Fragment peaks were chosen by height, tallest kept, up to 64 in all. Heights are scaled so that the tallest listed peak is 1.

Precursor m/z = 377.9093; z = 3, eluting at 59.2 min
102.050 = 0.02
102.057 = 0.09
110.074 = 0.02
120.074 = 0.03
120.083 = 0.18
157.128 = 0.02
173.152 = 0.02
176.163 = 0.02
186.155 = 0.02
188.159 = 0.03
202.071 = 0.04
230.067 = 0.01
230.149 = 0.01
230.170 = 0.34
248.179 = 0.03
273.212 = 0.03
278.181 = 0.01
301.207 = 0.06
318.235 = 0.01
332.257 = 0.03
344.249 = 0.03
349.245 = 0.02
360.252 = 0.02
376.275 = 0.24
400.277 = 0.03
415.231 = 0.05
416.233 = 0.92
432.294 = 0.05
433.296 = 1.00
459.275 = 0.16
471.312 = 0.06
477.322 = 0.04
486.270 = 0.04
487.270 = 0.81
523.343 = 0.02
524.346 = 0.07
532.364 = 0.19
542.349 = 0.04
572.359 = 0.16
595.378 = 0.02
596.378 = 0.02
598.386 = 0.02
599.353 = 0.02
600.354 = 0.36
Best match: [TMT6plex]-ADALVGK[TMT6plex]
Probability correct: 0.99
PTMs: a TMT 6/10/11-plex tag on the N-terminus and a TMT 6/10/11-plex tag on K7 | Molecular formula: C45[13C]8H92N10[15N]2O14 | Calculated monoisotopic mass: 1130.7065 Da | Error: -0.4 ppm | Bonds covered: 6 of 6 | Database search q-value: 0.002 | Species: Bos taurus
Fragment annotation:
376.275,y1 +K[TMT6plex]
433.296,y2 +G
532.364,y3 +V
301.207,b1 +[TMT6plex]-A
416.233,b2 +D
487.270,b3 +A
600.354,b4 +L
273.212,a1
459.275,a3
572.359,a4
230.170,intact tag

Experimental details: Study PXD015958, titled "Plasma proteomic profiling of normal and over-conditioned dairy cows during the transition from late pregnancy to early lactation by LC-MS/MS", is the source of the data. Species of origin: Bos taurus. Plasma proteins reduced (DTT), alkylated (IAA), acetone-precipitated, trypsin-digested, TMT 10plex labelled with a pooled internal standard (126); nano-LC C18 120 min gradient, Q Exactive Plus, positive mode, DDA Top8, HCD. Experimental condition: strain: Holstein; material: blood plasma. Digestion protease: trypsin. What were the spectra measured on? Q Exactive Plus.